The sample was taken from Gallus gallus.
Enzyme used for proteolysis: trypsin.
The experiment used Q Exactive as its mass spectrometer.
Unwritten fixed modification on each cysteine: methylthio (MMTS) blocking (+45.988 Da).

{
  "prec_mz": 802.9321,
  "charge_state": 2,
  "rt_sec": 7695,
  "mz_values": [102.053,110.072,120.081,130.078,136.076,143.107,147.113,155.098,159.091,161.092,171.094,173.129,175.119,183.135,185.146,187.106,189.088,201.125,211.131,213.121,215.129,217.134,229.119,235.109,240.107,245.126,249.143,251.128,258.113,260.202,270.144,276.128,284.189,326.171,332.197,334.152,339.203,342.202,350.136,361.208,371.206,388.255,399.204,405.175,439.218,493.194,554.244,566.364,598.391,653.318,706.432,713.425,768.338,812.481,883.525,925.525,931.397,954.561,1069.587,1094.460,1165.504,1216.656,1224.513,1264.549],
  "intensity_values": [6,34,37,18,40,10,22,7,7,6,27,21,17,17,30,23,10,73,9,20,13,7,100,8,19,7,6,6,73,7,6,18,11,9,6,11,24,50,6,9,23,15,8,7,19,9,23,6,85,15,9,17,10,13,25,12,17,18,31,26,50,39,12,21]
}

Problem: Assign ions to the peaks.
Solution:
147.113	y1
388.255	y3
598.391	y5
713.425	y6
812.481	y7
883.525	y8
954.561	y9
1069.587	y10
1216.656	y11
189.088	b2
161.092	a2
326.171	internal DPI
339.203	internal PIQ
405.175	internal FDAA
120.081	F immonium

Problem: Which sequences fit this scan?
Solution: TSSIFDAAVDPIQLK
Probability: 0.99

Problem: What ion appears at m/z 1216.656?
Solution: The identity of the m/z 1216.656 peak is y11: the last 11 residues (FDAAVDPIQLK), charge 1+.

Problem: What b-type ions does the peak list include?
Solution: b2.